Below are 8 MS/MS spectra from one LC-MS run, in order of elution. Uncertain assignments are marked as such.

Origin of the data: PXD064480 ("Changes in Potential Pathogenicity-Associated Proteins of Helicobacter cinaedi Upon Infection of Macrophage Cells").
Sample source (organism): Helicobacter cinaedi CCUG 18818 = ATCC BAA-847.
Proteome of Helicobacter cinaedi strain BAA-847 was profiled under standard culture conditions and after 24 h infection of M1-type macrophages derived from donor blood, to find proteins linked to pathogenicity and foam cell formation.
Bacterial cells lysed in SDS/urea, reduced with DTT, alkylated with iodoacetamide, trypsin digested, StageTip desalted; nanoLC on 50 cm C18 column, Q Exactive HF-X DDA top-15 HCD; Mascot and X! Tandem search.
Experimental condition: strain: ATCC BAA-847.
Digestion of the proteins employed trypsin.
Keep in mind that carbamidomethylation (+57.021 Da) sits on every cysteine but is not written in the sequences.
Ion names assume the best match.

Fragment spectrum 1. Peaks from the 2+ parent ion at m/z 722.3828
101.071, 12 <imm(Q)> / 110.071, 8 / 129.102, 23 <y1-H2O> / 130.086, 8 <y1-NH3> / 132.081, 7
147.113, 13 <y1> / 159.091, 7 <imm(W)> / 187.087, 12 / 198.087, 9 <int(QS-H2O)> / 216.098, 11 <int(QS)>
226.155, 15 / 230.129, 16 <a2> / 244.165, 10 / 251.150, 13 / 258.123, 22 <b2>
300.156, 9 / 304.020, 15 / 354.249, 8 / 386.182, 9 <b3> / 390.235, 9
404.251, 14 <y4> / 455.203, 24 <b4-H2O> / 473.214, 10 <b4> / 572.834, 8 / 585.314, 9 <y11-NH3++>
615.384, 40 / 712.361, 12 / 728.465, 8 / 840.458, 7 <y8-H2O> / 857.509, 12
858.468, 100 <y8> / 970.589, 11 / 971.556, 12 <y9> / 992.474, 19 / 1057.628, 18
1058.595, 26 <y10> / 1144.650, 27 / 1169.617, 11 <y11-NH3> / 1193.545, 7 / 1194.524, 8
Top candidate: AWQSIPNKDGSLK
Match confidence: 99%
Mods: none | Error: -0.5 ppm | Backbone bonds with an ion: 6 of 12 | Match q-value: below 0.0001 | Neutral mass: 1442.751 Da | Order not shown by the fragments: A1-W2, P6-D9, G10-L12
Looks chimeric with: ADISSLELPKKDK (2+, m/z 722.41): 300.16 (b3); 390.24 (y3); 615.38 (y5); 728.47 (y6); 857.51 (y7); 970.59 (y8); 1057.63 (y9); 1144.65 (y10)

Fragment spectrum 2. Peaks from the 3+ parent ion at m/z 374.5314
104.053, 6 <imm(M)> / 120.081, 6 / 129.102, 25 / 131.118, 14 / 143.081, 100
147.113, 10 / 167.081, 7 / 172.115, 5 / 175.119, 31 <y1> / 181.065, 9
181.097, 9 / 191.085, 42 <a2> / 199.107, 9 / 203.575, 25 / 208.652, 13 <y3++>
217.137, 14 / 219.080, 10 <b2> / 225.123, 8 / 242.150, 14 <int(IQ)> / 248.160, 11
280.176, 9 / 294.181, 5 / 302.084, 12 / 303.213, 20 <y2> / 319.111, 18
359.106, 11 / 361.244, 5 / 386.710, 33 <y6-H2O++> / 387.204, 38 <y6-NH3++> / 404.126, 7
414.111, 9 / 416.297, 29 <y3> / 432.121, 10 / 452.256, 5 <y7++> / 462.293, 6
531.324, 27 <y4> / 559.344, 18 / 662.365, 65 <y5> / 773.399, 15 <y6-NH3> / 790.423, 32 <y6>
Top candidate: SMIQMDIKR
Match confidence: 99%
Mods: none | Error: -0.8 ppm | Backbone bonds with an ion: 7 of 8 | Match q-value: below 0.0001 | Organism: Helicobacter cinaedi | Neutral mass: 1120.572 Da | Order not shown by the fragments: S1-M2

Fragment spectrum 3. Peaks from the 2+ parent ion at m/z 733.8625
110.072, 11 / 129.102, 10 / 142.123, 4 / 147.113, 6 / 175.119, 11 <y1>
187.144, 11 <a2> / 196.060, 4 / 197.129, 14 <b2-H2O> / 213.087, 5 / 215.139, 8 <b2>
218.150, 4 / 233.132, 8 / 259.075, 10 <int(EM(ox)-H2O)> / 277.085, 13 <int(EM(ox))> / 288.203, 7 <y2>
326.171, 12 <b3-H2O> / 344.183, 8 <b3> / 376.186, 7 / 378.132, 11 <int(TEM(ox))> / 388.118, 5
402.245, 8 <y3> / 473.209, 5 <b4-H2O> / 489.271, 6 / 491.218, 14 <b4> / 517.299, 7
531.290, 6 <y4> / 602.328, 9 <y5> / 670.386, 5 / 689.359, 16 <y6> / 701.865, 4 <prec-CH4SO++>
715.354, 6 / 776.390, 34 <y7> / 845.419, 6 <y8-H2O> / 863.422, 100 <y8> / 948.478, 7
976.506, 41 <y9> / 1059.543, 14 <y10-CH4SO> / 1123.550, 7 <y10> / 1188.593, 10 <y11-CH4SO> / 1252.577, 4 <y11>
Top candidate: ITEM(ox)ISSSAENIR
Match confidence: 99%
Mods: oxidation on M4 | Error: +1.5 ppm | Backbone bonds with an ion: 11 of 12 | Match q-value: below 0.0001 | Organism: Helicobacter cinaedi | Neutral mass: 1465.710 Da | Order not shown by the fragments: I1-T2

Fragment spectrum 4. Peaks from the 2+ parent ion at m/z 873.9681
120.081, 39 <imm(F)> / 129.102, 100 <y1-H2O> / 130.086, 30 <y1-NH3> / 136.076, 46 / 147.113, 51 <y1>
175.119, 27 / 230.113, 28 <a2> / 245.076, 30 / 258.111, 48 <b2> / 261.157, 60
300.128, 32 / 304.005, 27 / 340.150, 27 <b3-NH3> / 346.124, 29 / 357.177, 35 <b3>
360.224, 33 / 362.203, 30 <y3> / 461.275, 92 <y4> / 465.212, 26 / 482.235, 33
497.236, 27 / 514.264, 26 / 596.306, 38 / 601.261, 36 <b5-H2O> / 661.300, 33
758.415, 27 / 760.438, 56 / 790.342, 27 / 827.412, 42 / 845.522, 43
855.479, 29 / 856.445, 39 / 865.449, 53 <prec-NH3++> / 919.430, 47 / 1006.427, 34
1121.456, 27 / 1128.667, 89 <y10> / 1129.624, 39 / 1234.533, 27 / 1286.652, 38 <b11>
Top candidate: QEVFDPTKIEVVSQK
Match confidence: 90%
Mods: none | Error: +1.0 ppm | Backbone bonds with an ion: 6 of 14 | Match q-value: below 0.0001 | Neutral mass: 1745.922 Da | Order not shown by the fragments: Q1-E2, F4-D5, P6-V11, S13-Q14

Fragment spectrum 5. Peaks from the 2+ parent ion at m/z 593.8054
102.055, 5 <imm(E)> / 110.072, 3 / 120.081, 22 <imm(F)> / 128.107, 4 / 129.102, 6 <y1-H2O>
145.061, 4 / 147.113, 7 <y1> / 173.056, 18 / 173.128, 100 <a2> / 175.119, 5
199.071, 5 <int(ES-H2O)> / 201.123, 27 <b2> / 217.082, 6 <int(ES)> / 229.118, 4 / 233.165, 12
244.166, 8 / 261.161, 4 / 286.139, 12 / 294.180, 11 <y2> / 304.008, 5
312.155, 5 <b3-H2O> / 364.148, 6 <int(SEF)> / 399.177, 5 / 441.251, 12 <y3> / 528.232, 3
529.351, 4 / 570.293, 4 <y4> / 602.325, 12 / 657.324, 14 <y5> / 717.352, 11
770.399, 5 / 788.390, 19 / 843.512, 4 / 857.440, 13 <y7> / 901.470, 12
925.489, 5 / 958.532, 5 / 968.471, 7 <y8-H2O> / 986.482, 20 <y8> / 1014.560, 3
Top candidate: SIESLSEFFK
Match confidence: 99%
Mods: none | Error: +3.8 ppm | Backbone bonds with an ion: 7 of 9 | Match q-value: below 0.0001 | Organism: Helicobacter cinaedi | Neutral mass: 1185.596 Da | Order not shown by the fragments: S1-I2, S4-L5

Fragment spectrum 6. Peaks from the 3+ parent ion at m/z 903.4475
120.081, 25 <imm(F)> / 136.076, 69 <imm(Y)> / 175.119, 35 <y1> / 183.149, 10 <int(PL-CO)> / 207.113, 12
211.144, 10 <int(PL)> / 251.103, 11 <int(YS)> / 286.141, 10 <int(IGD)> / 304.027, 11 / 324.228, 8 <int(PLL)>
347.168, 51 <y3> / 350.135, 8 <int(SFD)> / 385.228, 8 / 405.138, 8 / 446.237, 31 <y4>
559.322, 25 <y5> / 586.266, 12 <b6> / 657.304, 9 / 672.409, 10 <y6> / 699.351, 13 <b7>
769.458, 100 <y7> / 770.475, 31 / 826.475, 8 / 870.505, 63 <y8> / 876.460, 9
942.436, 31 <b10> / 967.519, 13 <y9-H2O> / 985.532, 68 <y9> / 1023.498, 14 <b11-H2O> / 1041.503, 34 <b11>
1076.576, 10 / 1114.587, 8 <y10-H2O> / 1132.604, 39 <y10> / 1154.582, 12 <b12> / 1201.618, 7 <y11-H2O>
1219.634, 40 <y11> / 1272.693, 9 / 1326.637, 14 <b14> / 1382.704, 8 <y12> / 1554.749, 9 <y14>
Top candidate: LGGPTCLAGDVIGDYSFDTPLLVGDR
Match confidence: 99%
Mods: only the fixed ones | Error: +1.6 ppm | Backbone bonds with an ion: 16 of 25 | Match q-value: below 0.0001 | Organism: Helicobacter cinaedi | Neutral mass: 2707.321 Da | Order not shown by the fragments: L1-C6, A8-D10, G13-D14, G24-D25

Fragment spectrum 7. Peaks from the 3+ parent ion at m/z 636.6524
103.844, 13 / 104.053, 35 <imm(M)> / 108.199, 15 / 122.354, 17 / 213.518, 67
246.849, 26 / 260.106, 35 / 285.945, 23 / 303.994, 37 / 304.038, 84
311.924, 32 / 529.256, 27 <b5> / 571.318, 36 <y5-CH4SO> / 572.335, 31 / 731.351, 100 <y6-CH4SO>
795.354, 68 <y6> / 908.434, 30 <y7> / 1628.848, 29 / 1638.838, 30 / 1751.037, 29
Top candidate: INATELVMQICELAM(ox)R
Match confidence: 60%
Neutral mass: 1906.935 Da

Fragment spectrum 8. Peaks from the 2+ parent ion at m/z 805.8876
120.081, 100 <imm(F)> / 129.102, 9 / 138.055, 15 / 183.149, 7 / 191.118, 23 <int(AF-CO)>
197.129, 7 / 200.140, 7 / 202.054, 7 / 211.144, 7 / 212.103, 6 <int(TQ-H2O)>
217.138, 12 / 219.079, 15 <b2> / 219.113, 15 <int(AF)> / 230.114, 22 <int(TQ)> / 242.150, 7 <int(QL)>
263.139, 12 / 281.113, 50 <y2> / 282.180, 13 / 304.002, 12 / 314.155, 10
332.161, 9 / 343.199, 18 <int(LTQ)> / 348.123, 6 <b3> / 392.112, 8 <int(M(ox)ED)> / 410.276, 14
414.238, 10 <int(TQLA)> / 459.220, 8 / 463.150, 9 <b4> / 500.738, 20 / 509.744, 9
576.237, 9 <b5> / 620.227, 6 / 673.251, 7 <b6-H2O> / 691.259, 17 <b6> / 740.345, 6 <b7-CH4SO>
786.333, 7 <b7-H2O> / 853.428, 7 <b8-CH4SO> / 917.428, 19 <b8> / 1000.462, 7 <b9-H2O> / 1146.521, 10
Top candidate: AM(ox)EDLDLLTQLAFD
Match confidence: 99%
Mods: oxidation on M2 | Error: +3.8 ppm | Backbone bonds with an ion: 7 of 13 | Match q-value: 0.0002 | Organism: Helicobacter cinaedi | Neutral mass: 1609.761 Da | Order not shown by the fragments: A1-M2, T9-A12, F13-D14